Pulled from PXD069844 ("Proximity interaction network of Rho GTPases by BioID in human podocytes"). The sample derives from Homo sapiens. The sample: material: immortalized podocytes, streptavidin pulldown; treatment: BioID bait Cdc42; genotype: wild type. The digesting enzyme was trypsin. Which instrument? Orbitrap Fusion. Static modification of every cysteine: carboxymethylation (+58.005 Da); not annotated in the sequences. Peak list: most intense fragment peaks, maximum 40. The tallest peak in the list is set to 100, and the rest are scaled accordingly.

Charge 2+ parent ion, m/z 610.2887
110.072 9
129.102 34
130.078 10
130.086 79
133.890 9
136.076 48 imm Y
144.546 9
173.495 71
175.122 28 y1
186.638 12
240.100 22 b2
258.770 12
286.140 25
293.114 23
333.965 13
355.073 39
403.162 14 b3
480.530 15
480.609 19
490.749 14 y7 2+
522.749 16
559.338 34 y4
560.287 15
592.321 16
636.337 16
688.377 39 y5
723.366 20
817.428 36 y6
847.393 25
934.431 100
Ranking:
  (-17.03)-QQYEEQQKR | secure, 99%
Elemental formula: C51H78N16O19 | Error: -0.1 ppm | Intensity explained: 29% | Bond coverage: 5 of 8 | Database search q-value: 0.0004 | From protein: Zinc finger protein 609 (ZNF609, O15014) | Residues: 1003-1011 | Stretches of unproven order: Q1-Q2, Q6-K8